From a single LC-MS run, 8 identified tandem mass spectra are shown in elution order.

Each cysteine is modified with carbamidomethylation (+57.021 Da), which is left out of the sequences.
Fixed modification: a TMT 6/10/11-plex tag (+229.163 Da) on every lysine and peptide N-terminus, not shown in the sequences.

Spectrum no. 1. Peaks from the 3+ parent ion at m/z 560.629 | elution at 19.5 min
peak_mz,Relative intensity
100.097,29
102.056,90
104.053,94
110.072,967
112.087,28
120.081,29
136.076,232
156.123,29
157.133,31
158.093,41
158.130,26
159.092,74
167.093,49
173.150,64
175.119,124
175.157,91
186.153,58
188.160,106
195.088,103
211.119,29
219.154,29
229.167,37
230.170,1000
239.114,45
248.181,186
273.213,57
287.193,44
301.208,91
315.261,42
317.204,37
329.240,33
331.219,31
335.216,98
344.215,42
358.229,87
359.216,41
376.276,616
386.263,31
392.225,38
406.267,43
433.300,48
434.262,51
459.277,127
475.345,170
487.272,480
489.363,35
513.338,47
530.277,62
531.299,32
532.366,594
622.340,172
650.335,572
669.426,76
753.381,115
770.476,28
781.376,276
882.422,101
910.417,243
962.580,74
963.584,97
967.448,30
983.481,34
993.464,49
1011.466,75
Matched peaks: 376.28 = y1, 475.35 = y2, 532.37 = y3, 669.43 = y4, 335.22 = y4++, 770.48 = y5, 301.21 = b1, 358.23 = b2, 487.27 = b3, 650.34 = b4, 781.38 = b5, 910.42 = b6, 1011.47 = b7, 993.46 = b7-H2O, 273.21 = a1, 459.28 = a3, 622.34 = a4, 753.38 = a5, 882.42 = a6, 167.09 = int(HG-CO), 195.09 = int(HG), 211.12 = int(TH-CO), 239.11 = int(TH), 102.06 = immonium E, 104.05 = immonium M, 110.07 = immonium H, 136.08 = immonium Y, 230.17 = whole tag
Proposed sequence: AGEYMETHGVK, probability 0.99
Modifications: only the fixed ones | Theoretical neutral mass: 1678.8754 Da | Bond coverage: 10 of 10 | Neutral mass: 1678.865 Da | Stretches of unproven order: none

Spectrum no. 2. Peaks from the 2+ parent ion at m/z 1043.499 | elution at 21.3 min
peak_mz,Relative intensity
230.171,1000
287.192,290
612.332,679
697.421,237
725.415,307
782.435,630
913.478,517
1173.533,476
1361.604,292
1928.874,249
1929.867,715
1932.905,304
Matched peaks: 1173.53 = y12, 1361.60 = y14, 287.19 = b1, 612.33 = b5, 725.42 = b6, 782.44 = b7, 913.48 = b8, 697.42 = a6, 230.17 = whole tag
Proposed sequence: GPGGNIGMPGM(+15.99)TGPQGEAGR, probability 0.85
Modifications: oxidation on M11 | Theoretical neutral mass: 2084.9934 Da | Bond coverage: 5 of 19 | Neutral mass: 2084.983 Da | Stretches of unproven order: P2-N5, P9-R20

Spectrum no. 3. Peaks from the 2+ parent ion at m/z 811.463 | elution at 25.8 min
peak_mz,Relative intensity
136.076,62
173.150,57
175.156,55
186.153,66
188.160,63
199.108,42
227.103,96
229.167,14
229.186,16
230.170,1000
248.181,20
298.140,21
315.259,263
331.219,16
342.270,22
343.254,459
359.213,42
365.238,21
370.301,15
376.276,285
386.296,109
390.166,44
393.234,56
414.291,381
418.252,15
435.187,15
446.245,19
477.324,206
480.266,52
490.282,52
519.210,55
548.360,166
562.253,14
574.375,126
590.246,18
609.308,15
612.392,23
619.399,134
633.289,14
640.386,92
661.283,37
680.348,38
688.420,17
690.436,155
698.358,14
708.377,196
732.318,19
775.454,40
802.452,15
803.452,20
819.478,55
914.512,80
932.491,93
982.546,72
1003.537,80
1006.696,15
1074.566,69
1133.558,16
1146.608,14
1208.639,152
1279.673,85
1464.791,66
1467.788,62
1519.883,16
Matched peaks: 376.28 = y1, 477.32 = y2, 548.36 = y3, 619.40 = y4, 690.44 = y5, 819.48 = y6, 982.55 = y7, 1208.64 = y9, 1279.67 = y10, 343.25 = b1, 414.29 = b2, 640.39 = b4, 803.45 = b5, 932.49 = b6, 1003.54 = b7, 1074.57 = b8, 315.26 = a1, 386.30 = a2, 612.39 = a4, 775.45 = a5, 802.45 = precursor-H2O++, 199.11 = int(PE-CO), 227.10 = int(PE), 298.14 = int(APE), 390.17 = int(PEY), 435.19 = int(YEAA), 519.21 = int(PEYE), 590.25 = int(PEYEA), 661.28 = int(PEYEAA), 136.08 = immonium Y, 230.17 = whole tag
Proposed sequence: LAPEYEAAATK, probability 0.99
Modifications: only the fixed ones | Theoretical neutral mass: 1620.9129 Da | Bond coverage: 9 of 10 | Neutral mass: 1620.911 Da | Stretches of unproven order: P3-E4
Another precursor seems to contribute: YSLDPENPTK (2+), giving 480.27 = b2, 574.38 = y3, 688.42 = y4, 708.38 = b4, 914.51 = y6

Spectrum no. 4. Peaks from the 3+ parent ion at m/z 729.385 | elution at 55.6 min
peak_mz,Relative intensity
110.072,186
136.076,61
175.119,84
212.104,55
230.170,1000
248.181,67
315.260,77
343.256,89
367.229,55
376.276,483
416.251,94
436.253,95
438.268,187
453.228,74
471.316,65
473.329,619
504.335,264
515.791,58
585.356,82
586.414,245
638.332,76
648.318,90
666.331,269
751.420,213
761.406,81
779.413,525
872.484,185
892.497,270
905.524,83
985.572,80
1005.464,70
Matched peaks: 376.28 = y1, 504.34 = y2, 905.52 = y6, 666.33 = b4, 779.41 = b5, 892.50 = b6, 648.32 = b4-H2O, 761.41 = b5-H2O, 638.33 = a4, 751.42 = a5, 230.17 = whole tag
Proposed sequence: DFSSLIQTCSSNIQK, probability 0.90
Modifications: only the fixed ones | Theoretical neutral mass: 2185.1455 Da | Bond coverage: 6 of 14 | Neutral mass: 2185.133 Da | Stretches of unproven order: D1-S4, Q7-C9, S10-I13

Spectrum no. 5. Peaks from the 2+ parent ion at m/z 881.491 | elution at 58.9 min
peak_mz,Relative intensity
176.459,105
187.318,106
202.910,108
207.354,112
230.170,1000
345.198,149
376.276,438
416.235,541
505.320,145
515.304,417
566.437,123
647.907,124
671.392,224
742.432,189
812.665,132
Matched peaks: 376.28 = y1, 505.32 = y2, 345.20 = b1, 416.24 = b2, 515.30 = b3, 671.39 = b5, 742.43 = b6, 230.17 = whole tag
Proposed sequence: DAVVGAVMEGVEK, probability 0.99
Modifications: only the fixed ones | Theoretical neutral mass: 1760.9748 Da | Bond coverage: 7 of 12 | Neutral mass: 1760.967 Da | Stretches of unproven order: V4-G5, V7-V11

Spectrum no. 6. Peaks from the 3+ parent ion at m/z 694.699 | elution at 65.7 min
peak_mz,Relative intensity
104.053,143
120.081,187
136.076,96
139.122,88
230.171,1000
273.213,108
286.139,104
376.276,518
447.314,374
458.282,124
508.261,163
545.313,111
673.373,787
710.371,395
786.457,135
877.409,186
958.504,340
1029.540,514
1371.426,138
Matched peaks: 376.28 = y1, 447.31 = y2, 458.28 = b2, 545.31 = b3, 673.37 = b4, 786.46 = b5, 958.50 = b7, 1029.54 = b8, 286.14 = int(IGD), 104.05 = immonium M, 230.17 = whole tag
Proposed sequence: DLSQIGDAVM(+15.99)ISCAK, probability 0.99
Modifications: oxidation on M10 | Theoretical neutral mass: 2081.0903 Da | Bond coverage: 8 of 14 | Neutral mass: 2081.075 Da | Stretches of unproven order: D1-L2, G6-D7, V9-C13

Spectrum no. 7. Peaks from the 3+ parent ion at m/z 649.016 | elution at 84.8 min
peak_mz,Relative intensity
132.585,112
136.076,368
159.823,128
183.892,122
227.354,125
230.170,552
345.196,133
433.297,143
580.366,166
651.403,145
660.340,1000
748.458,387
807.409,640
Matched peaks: 433.30 = y2, 580.37 = y3, 651.40 = y4, 748.46 = y5, 345.20 = b1, 660.34 = b4, 807.41 = b5, 136.08 = immonium Y, 230.17 = whole tag
Proposed sequence: DLSDFVQYPAFGK, probability 0.99
Modifications: only the fixed ones | Theoretical neutral mass: 1944.0399 Da | Bond coverage: 7 of 12 | Neutral mass: 1944.026 Da | Stretches of unproven order: L2-D4, V6-Y8, G12-K13

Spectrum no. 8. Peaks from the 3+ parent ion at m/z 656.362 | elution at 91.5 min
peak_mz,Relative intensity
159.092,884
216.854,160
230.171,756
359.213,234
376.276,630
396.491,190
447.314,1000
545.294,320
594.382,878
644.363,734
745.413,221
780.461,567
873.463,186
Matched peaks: 376.28 = y1, 447.31 = y2, 594.38 = y3, 780.46 = y4, 359.21 = b1, 545.29 = b2, 644.36 = b3, 745.41 = b4, 873.46 = b5, 159.09 = immonium W, 230.17 = whole tag
Proposed sequence: EWVTQASGVWFAK, probability 0.99
Modifications: only the fixed ones | Theoretical neutral mass: 1966.0718 Da | Bond coverage: 9 of 12 | Neutral mass: 1966.064 Da | Stretches of unproven order: A6-V9

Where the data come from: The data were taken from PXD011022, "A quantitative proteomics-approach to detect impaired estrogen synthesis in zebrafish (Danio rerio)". The sample was sourced from Danio rerio. Experimental condition: material: testis; time: 21 days exposure. Proteins were cut into peptides with trypsin. Which instrument? Q Exactive.